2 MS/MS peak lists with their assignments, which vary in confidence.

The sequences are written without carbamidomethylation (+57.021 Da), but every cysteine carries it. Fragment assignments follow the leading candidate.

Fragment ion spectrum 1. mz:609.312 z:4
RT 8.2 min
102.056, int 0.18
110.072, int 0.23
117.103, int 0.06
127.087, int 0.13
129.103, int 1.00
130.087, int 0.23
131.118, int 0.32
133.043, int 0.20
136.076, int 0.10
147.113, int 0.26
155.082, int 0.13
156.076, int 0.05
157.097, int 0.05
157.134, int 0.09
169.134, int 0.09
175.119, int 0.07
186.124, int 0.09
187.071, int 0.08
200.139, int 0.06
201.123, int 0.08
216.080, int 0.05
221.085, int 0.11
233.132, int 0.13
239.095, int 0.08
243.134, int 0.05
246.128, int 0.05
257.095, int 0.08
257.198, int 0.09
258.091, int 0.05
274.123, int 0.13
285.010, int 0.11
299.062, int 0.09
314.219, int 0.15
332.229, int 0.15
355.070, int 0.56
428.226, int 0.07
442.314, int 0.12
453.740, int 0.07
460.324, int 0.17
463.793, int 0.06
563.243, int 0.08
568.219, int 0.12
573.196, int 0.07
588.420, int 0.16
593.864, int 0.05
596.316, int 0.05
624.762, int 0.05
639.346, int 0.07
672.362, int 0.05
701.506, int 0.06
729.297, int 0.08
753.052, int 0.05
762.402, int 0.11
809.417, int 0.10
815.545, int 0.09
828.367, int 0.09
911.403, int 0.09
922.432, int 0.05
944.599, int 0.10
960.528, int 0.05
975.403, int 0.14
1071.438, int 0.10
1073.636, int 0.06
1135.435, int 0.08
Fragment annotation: imm E 102.056, y1-H2O 129.103, y1-NH3 130.087, imm C(cam) 133.043, y1 147.113, a2 246.128, y2-H2O 257.198, b2 274.123, y3-H2O 314.219, y3 332.229, y4-H2O 442.314, y4 460.324, y8-H2O++ 463.793, int(CM[Oxidation]VR) 563.243, int(PCEAD) 573.196, y5 588.420, y10++ 593.864, b10++ 624.762, y6 701.506, y7 815.545, y8 944.599, y9 1073.636
Proposed peptide: LCM[Oxidation]VRPCEADLEENIKKGKK
Conf.: firm
Lower-ranked matches: none
Taxon: Homo sapiens

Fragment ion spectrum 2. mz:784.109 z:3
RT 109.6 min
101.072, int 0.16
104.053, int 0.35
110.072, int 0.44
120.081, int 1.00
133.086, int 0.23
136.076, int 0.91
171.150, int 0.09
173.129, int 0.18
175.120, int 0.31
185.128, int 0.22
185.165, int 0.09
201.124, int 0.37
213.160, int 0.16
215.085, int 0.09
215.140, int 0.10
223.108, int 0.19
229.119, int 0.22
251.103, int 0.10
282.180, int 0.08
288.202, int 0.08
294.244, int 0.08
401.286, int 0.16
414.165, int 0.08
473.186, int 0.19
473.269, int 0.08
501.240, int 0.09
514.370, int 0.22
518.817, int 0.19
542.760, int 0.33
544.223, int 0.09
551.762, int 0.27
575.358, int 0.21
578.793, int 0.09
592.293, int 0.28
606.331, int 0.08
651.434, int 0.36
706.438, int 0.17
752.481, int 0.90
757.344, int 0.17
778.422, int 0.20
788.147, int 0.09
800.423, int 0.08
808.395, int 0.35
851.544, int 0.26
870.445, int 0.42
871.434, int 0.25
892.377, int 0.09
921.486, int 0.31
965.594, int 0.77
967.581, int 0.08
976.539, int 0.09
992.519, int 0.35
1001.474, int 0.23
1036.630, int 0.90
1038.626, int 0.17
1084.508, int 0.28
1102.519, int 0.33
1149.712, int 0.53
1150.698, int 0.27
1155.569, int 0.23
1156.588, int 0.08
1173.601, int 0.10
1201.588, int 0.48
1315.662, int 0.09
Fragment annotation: imm Q 101.072, imm M 104.053, imm H 110.072, int(TV-CO) 173.129, y1 175.120, int(LA) 185.128, int(VL-CO) 185.165, int(TV) 201.124, int(VL) 213.160, a2 215.140, int(ID) 229.119, y2 288.202, y3 401.286, b8++ 501.240, y4 514.370, y9++ 518.817, b9-H2O++ 542.760, b9++ 551.762, y10++ 575.358, b10-H2O++ 592.293, y5 651.434, y6 752.481, b6 757.344, precursor-NH3+++ 778.422, y7 851.544, b7 870.445, y8 965.594, b8 1001.474, y9 1036.630, b9-H2O 1084.508, b9 1102.519, y10 1149.712, a10 1173.601, b10 1201.588
Proposed peptide: Q[Deamidated]IDRDQLMTVLANVTHLLIR
Conf.: fair
Lower-ranked matches: QIDRDQ[Deamidated]LMTVLANVTHLLIR (speculative)
The site of the modification is ambiguous.
Taxon: Homo sapiens

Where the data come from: Sample from Homo sapiens. Protease for the digest: trypsin. Ions fragmented via HCD.